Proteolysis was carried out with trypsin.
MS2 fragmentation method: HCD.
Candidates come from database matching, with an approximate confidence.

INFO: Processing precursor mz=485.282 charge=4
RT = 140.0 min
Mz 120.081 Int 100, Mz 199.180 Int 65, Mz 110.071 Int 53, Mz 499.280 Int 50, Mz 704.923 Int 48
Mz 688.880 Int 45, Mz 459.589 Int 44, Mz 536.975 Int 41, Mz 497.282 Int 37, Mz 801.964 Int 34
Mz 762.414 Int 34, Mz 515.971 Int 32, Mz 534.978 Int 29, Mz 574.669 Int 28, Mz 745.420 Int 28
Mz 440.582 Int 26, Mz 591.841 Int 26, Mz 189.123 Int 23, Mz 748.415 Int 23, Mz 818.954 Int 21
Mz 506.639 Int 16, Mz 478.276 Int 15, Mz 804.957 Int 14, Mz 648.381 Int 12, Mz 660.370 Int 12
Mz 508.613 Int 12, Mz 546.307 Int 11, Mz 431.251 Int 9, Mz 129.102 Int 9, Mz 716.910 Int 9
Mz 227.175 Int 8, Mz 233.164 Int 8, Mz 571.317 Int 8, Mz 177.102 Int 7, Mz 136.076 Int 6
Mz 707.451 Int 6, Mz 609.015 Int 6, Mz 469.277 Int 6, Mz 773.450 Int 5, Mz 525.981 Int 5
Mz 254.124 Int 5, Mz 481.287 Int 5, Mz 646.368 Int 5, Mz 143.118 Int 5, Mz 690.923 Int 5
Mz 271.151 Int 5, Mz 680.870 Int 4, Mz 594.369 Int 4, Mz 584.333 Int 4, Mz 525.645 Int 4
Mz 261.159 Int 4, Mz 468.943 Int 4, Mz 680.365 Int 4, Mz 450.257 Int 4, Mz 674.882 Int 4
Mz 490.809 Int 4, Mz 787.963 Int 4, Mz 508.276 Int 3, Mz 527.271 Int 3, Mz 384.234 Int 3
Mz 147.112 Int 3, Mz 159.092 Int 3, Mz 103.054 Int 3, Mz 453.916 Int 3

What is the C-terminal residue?
Glycine, G.

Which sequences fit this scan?
LINRPIIVFRGEHGFIG, probability 99%

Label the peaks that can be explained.
110.07 imm H, 120.08 imm F, 189.12 y2, 199.18 a2, 227.18 b2, 384.23 int. INR, 481.29 int. INRP, 515.97 b13+++, 534.98 b14+++, 571.32 y15+++, 594.37 b5, 609.02 y16+++, 704.92 b12++, 707.45 b6, 773.45 b13++, 801.96 b14++

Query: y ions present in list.
y2, y15 and y16.

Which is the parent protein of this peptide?
Fascin (FSCN1, Q16658), residues 380 to 396.

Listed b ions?
b2, b5, b6, b12, b13 and b14.

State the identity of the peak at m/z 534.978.
You are looking at b14+++ at m/z 534.978, which corresponds to the first 14 residues (LINRPIIVFRGEHG), charge 3+.